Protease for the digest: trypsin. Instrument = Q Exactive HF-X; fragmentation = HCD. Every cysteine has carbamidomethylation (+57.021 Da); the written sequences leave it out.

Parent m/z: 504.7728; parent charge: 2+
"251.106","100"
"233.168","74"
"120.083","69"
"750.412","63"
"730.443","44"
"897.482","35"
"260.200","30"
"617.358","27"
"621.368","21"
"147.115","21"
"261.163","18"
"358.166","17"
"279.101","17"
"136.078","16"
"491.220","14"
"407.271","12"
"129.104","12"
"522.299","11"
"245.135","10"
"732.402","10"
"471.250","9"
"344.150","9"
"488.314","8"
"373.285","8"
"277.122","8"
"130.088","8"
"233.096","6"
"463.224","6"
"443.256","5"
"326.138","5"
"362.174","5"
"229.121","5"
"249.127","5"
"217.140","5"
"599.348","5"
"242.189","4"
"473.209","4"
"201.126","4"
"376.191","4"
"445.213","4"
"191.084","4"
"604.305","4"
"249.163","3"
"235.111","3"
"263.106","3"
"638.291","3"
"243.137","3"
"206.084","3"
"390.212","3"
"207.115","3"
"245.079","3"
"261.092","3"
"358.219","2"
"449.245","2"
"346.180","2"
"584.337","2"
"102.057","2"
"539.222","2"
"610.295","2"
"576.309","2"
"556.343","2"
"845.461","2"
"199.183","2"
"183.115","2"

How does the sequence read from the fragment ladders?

Given a precursor m/z of 504.7728 and a charge of 2+, the neutral mass equals 1007.531 Da.

y series, read from the C-terminus, starting from water plus a proton (19.018):
y1 147.115: +128.097 = K
y2 260.200: +113.085 = L/I
y3 373.285: +113.085 = L/I
y4 488.314: +115.029 = D
y5 617.358: +129.044 = E
y6 730.443: +113.085 = L/I
What remains between the final y ion and the whole peptide (MH+)? 278.10 = a gap that fits D + Y, or F + M, or M + M(+15.99) (order open)

Combined: [278.10 Da]LEDLLK. These steps give only the mass of each gap. L stands for leucine or isoleucine, which have the same mass.

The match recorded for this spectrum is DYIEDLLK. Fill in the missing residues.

DY accounts for the 278.10 gap (calc. 278.090).
The whole peptide comes to 1007.518 Da, against 1007.531 measured.

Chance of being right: 99%
Ions assigned: 251.106 is a2; 730.443 is y6; 260.200 is y2; 617.358 is y5; 147.115 is y1; 358.166 is IED internal; 279.101 is b2; 136.078 is immonium Y; 129.104 is y1-18; 471.250 is IEDL internal; 488.314 is y4; 373.285 is y3; 130.088 is y1-17; 599.348 is y5-18; 242.189 is y2-18; 261.092 is b2-18; 102.057 is immonium E